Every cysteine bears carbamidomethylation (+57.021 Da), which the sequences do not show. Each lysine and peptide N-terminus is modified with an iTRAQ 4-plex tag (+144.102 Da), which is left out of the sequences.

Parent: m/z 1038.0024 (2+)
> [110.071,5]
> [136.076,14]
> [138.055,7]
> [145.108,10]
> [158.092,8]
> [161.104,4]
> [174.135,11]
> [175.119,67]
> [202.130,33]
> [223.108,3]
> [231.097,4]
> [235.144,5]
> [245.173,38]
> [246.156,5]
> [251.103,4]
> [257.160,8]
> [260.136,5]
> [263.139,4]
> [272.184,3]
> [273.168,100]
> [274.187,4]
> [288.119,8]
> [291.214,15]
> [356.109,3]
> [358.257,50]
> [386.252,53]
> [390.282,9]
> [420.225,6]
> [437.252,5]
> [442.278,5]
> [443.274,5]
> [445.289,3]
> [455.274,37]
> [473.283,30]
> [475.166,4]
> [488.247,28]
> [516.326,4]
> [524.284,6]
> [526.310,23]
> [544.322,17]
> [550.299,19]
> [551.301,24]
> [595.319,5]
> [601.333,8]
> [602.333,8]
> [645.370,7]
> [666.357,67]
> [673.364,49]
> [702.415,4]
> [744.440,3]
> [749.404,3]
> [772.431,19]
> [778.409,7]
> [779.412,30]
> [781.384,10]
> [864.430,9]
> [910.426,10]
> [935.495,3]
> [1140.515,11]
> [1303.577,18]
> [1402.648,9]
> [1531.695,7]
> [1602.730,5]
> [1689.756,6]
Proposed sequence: GAISAEVYTEEDAASYVR, probability 0.99
Formula: C87[13C]3H139N22[15N]O33 | Calculated mass: 2073.9977 Da | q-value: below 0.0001 | Protein match: cAMP-dependent protein kinase type I-alpha regulatory subunit (Prkar1a, Q9DBC7) | Order not fixed by the main ion series: T9-E10
Identified fragments: 273.168 -> b2; 666.357 -> y6; 175.119 -> y1; 386.252 -> b3; 358.257 -> a3; 673.364 -> b6; 245.173 -> a2; 455.274 -> b4-H2O; 202.130 -> b1; 473.283 -> b4; 526.310 -> b5-H2O; 772.431 -> b7; 1303.577 -> y11; 544.322 -> b5; 136.076 -> Y immonium; 1140.515 -> y10; 174.135 -> a1; 910.426 -> y8; 781.384 -> y7; 145.108 -> cleaved tag; 1402.648 -> y12; 158.092 -> y1-NH3; 288.119 -> int(SAE); 257.160 -> y2-NH3; 645.370 -> a6; 1531.695 -> y13; 1689.756 -> y15; 524.284 -> y4; 420.225 -> y3-NH3; 437.252 -> y3; 595.319 -> y5; 1602.730 -> y14; 235.144 -> int(VY-CO); 263.139 -> int(VY); 475.166 -> int(TEED); 251.103 -> int(SY); 516.326 -> a5; 274.187 -> y2; 231.097 -> int(TE); 744.440 -> a7; 445.289 -> a4; 223.108 -> int(SY-CO); 935.495 -> b8

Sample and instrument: Source organism: Mus musculus. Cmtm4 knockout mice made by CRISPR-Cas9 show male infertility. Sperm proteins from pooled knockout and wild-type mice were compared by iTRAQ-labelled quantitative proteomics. The protein sample was treated with trypsin for digestion. Data acquired on Q Exactive.